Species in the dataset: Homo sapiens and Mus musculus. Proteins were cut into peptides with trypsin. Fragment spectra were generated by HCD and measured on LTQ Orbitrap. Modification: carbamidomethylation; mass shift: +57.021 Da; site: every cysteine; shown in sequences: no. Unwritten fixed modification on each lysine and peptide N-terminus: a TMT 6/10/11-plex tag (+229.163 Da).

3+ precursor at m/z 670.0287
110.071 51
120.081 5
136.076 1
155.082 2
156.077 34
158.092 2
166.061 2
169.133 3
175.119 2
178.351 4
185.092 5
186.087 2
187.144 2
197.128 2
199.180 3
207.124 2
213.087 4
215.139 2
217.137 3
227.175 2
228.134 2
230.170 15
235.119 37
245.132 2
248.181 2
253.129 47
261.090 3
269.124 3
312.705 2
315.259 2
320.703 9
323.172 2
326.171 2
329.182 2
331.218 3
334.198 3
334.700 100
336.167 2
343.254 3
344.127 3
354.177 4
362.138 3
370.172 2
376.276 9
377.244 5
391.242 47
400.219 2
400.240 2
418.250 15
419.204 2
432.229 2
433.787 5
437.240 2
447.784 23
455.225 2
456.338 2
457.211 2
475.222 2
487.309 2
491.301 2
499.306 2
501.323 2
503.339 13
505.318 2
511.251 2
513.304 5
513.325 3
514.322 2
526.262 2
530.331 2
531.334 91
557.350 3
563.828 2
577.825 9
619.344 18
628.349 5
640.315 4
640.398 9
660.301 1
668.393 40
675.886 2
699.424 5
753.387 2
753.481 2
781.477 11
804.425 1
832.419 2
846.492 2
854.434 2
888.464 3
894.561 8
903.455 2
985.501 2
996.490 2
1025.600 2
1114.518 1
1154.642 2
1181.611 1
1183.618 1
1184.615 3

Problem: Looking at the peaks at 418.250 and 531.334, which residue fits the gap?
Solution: The distance between the peaks is 113.084, which fits the residue mass of leucine or isoleucine (L/I), 113.084.

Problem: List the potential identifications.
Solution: TSLHLLMETLNATTPH
Confidence: very strong

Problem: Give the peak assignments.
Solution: 110.071 -> immonium H | 156.077 -> y1 | 158.092 -> internal-NA-CO | 186.087 -> internal-NA | 187.144 -> internal-TL-CO | 197.128 -> internal-TL-H2O | 199.180 -> internal-LL-CO | 215.139 -> internal-TL | 217.137 -> internal-LM-CO | 227.175 -> internal-LL | 228.134 -> internal-LN | 230.170 -> intact tag | 235.119 -> y2-H2O | 245.132 -> internal-LM | 253.129 -> y2 | 261.090 -> internal-ME | 329.182 -> internal-TLN | 331.218 -> b1 | 334.700 -> b4++ | 336.167 -> y3-H2O | 344.127 -> internal-MET-H2O | 354.177 -> y3 | 362.138 -> internal-MET | 391.242 -> b5++ | 400.219 -> internal-TLNA | 400.240 -> b2-H2O | 418.250 -> b2 | 447.784 -> b6++ | 455.225 -> y4 | 475.222 -> internal-LMET | 503.339 -> a3 | 513.304 -> b7++ | 513.325 -> b3-H2O | 526.262 -> y5 | 531.334 -> b3 | 577.825 -> b8++ | 619.344 -> b9-H2O++ | 628.349 -> b9++ | 640.398 -> a4 | 668.393 -> b4 | 675.886 -> b10-H2O++ | 753.387 -> y7 | 753.481 -> a5 | 781.477 -> b5 | 854.434 -> y8 | 894.561 -> b6 | 1025.600 -> b7 | 1114.518 -> y10 | 1154.642 -> b8

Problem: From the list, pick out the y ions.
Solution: y1, y2, y3, y4, y5, y7, y8 and y10.

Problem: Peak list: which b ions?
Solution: b1, b2, b3, b4, b5, b6, b7, b8 and b9.

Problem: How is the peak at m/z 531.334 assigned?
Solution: mz=531.334; ion=b3; description=the first 3 residues (TSL), charge 1+

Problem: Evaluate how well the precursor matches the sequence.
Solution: The theoretical m/z is 670.0293, which gives an error of -1.0 ppm.